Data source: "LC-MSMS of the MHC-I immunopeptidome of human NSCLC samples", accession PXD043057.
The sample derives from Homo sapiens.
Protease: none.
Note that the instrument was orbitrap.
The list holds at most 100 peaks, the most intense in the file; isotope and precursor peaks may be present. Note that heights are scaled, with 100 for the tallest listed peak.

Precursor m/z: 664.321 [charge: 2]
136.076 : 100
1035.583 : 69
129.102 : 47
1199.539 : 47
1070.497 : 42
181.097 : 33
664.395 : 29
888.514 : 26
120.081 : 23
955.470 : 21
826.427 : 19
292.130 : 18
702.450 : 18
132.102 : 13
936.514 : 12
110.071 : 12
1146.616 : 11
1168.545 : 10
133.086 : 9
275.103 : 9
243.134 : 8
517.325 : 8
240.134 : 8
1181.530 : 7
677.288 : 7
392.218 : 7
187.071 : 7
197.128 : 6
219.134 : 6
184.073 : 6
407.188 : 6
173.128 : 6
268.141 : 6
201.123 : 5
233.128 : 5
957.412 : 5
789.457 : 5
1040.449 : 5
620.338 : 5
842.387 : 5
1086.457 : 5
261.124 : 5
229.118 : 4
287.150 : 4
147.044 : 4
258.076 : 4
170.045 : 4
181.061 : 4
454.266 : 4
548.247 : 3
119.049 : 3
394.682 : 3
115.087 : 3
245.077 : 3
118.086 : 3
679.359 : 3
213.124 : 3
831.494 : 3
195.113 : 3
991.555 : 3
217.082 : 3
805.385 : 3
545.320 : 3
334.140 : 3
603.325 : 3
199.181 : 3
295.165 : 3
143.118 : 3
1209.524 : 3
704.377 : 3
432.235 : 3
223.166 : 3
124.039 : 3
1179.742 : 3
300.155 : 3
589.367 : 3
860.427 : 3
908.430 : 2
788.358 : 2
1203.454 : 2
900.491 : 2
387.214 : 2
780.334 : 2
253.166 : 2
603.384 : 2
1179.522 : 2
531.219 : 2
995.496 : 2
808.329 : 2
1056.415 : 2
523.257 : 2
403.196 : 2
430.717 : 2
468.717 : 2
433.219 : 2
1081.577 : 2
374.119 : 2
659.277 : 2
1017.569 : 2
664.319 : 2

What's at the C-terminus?
L/I (leucine or isoleucine).

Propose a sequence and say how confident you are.
KEDEFRMPYL
ID confidence: 0.99
Alternative assignments: n/a

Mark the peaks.
y1 132.102 | y2 295.165 | y3 392.218 | y4 523.257 | y5 679.359 | y6 826.427 | y7 955.470 | y8 1070.497 | y9 1199.539 | b6 805.385 | b6++ 403.196 | b7++ 468.717 | y9-H2O 1181.530 | b2-H2O 240.134 | b6-NH3 788.358 | b6-NH3++ 394.682 | b9-NH3 1179.522 | prec++ 664.319 | internal-EDE 374.119 | internal-EFR 433.219 | internal-DEFR 548.247 | immonium F 120.081 | immonium Y 136.076

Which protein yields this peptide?
Double-stranded RNA-binding protein Staufen homolog 1 (STAU1, O95793), residues 399 to 408.

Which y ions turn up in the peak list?
y1, y2, y3, y4, y5, y6, y7, y8 and y9.

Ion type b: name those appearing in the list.
b6 and b7.

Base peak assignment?
At m/z 136.076: immonium Y, corresponding to the immonium ion of tyrosine.